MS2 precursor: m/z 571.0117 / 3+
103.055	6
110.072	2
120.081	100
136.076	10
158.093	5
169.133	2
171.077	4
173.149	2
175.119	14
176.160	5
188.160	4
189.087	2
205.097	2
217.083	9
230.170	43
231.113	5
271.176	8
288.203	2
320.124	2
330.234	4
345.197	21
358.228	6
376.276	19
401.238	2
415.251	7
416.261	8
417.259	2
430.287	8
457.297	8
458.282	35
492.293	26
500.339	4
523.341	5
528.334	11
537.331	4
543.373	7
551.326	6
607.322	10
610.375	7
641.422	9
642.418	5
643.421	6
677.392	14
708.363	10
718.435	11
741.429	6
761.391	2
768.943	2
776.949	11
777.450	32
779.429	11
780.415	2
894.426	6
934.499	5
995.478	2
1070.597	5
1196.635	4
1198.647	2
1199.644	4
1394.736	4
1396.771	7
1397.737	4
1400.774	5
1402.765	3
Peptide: [TMT6plex]-QGLLPVLESFK[TMT6plex] plus a sodium ion in place of a proton (+21.982 Da), site not determined, 0.90
Protein match: Apolipoprotein A-I (APOA1, A0ABI7YH13)
Species: Felis catus
Neutral mass: 1710.013 Da
Matched peaks: 376.276 (y1 +K[TMT6plex]), 523.341 (y2 +F), 610.375 (y3 +S), 761.391 (y4 +E[Cation:Na]), 1070.597 (y7 +PVL), 677.392 (y10²⁺ +GLL), 358.228 (b1 +[TMT6plex]-Q), 415.251 (b2 +G), 528.334 (b3 +L), 641.422 (b4 +L), 330.234 (a1), 500.339 (a3), 120.081 (immonium F), 230.170 (tag ion)

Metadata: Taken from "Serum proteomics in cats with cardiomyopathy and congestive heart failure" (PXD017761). This one is from Felis catus. The sample: material: serum. The peptides come from proteins digested with trypsin. Data acquired on Q Exactive.